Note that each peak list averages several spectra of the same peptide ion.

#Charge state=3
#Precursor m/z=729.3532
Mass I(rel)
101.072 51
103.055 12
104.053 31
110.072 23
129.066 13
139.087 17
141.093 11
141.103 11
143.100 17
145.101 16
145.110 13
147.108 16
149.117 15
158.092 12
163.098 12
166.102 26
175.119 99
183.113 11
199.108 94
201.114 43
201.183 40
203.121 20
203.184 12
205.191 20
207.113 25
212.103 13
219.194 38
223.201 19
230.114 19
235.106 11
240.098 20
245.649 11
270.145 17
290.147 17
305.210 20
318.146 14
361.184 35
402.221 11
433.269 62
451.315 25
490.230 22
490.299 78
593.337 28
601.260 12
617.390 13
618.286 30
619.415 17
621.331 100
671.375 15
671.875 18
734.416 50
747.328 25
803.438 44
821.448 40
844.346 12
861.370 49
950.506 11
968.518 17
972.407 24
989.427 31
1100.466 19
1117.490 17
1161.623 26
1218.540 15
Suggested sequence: (+304.21)-QGMISFTQQNEQEADR
Match probability: 99%
Lower-ranked matches: nothing close
Chemical formula: C83[13C]7H144N27[15N]O33S; Monoisotopic mass: 2185.0376 Da; Explained intensity: 60%; Protein's organism: Escherichia coli
Fragment annotation: y1 +R at 175.119, y2 +D at 290.147, y3 +A at 361.184, y4 +E at 490.230, y5 +Q at 618.286, y6 +E at 747.328, y7 +N at 861.370, y8 +Q at 989.427, y9 +Q at 1117.490, y10 +T at 1218.540, b1 +(+304.21)-Q at 433.269, b2 +G at 490.299, b3 +M at 621.331, b4 +I at 734.416, b5 +S at 821.448, b6 +F at 968.518, y1-NH3 at 158.092, y5-NH3 at 601.260, y7-NH3 at 844.346, y8-NH3 at 972.407, y9-NH3 at 1100.466, b5-H2O at 803.438, b6-H2O at 950.506, a3 at 593.337, int. SF-CO at 207.113, int. TQ-H2O at 212.103, int. TQ at 230.114, int. SF at 235.106, Q immonium at 101.072, M immonium at 104.053, cleaved tag at 305.210

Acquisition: Sample origin: Escherichia coli. Frag. method: HCD.